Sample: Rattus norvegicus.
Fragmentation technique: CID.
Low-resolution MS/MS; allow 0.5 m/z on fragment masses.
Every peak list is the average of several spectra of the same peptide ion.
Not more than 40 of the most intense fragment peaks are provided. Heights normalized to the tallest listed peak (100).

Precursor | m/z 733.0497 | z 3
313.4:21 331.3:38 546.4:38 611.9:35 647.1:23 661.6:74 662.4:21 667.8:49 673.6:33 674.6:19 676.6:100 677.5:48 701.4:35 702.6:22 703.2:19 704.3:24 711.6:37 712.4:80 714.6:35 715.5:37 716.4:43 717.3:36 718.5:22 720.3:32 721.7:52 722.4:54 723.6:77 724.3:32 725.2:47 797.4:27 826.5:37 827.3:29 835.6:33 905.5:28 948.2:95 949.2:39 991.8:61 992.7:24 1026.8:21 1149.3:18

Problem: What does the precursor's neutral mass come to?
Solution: Take the m/z, subtract 1.00728, multiply what remains by 3, and you get 2196.127 Da.

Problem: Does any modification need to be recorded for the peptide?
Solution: No, there is none to report.

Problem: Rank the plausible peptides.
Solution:
1. SKSPKPVKPVEDEDDTGLQK 0.99

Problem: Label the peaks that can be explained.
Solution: b6(2+) 313.4, y6(2+) 331.3, y5 546.4, b12(2+) 647.1, y6 or y18(3+) 661.6, y12(2+) 673.6, y19(3+) 704.3, b13(2+) 711.6, b7 724.3, b15(2+) 826.5, y15(2+) 835.6, y8 905.5, y17(2+) 948.2, y18(2+) 991.8, y10 1149.3

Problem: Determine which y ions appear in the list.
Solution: y5, y6, y8, y10, y12, y15, y17, y18 and y19.

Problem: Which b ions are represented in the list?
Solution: b6, b7, b12, b13 and b15.

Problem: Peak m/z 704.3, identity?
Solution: m/z 704.3 is labelled y19(3+), which refers to the last 19 residues (KSPKPVKPVEDEDDTGLQK), charge 3+.